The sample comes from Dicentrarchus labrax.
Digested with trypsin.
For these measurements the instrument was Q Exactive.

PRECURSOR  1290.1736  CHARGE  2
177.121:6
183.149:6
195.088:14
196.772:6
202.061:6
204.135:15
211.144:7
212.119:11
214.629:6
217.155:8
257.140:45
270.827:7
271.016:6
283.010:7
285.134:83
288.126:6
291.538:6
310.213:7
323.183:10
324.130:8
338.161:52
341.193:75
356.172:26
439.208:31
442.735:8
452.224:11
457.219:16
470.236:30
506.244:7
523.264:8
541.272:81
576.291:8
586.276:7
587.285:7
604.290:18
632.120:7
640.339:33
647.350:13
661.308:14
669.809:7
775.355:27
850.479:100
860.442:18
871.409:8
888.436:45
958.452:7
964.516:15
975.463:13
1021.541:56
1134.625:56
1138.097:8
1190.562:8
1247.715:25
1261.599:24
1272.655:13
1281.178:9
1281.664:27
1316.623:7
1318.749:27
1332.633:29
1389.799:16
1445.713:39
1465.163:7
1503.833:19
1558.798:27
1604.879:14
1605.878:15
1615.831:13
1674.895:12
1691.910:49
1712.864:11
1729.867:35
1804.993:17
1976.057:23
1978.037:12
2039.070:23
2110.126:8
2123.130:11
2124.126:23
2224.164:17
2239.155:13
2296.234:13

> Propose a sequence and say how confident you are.
HFATFGNLSTNAAILGNPLVAEHGK [99%]

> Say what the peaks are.
y2 = 204.135; y3 = 341.193; y4 = 470.236; y5 = 541.272; y6 = 640.339; y8 = 850.479; y9 = 964.516; y10 = 1021.541; y11 = 1134.625; y12 = 1247.715; y13 = 1318.749; y14 = 1389.799; y15 = 1503.833; y16 = 1604.879; y17 = 1691.910; y18 = 1804.993; y20 = 1976.057; y21 = 2123.130; y22 = 2224.164; b2 = 285.134; b3 = 356.172; b4 = 457.219; b5 = 604.290; b6 = 661.308; b7 = 775.355; b8 = 888.436; b9 = 975.463; b11 = 1190.562; b12 = 1261.599; b13 = 1332.633; b14 = 1445.713; b15 = 1558.798; b16 = 1615.831; b17 = 1729.867; b20 = 2039.070; b21 = 2110.126; b22 = 2239.155; y3-H2O = 323.183; y4-H2O = 452.224; y5-H2O = 523.264; y17-NH3 = 1674.895; b3-H2O = 338.161; b4-H2O = 439.208; b5-H2O = 586.276; b8-NH3 = 871.409; b9-NH3 = 958.452; a2 = 257.140; a5 = 576.291; a8 = 860.442; p-H2O²⁺ = 1281.178; p-NH3²⁺ = 1281.664; internal PL-CO = 183.149; internal HG = 195.088; internal PL = 211.144; internal PLV = 310.213; internal EHG = 324.130; internal PLVAEH = 647.350; y16 M+1 = 1605.878; y21 M+1 = 2124.126

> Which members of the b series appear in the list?
b2, b3, b4, b5, b6, b7, b8, b9, b11, b12, b13, b14, b15, b16, b17, b20, b21 and b22.

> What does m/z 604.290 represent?
The signal at m/z 604.290 is annotated b5: the first 5 residues (HFATF), charge 1+.